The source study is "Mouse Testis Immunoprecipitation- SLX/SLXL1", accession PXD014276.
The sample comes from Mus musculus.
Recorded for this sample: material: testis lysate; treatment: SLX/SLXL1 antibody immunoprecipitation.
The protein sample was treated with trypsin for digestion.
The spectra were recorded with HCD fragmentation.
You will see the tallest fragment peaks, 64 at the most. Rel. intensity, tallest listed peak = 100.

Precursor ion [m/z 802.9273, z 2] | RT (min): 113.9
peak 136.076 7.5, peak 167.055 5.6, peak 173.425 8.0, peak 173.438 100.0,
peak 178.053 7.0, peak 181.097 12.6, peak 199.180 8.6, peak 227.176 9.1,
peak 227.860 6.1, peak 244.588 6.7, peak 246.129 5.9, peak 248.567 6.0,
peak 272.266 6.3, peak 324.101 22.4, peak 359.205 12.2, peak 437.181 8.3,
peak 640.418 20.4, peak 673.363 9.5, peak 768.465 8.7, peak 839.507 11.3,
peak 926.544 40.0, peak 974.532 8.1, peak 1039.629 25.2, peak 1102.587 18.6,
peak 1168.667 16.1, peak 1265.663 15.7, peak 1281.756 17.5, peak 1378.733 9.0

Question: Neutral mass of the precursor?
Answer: 1603.840 Da, found by subtracting 1.00728 from the m/z and multiplying the difference by 2.

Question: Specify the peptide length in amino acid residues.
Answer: Peptide length = 14 residues.

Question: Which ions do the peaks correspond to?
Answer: {"640.42": "y6", "768.47": "y7", "839.51": "y8", "926.54": "y9", "1039.63": "y10", "1168.67": "y11", "1281.76": "y12", "324.10": "b2", "437.18": "b3", "136.08": "Imm-Y"}

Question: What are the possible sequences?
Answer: {"YC(cam)IELSAQPVGLVR": "secure"}

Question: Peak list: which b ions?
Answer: b2 and b3.

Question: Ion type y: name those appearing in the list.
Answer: y6, y7, y8, y9, y10, y11 and y12.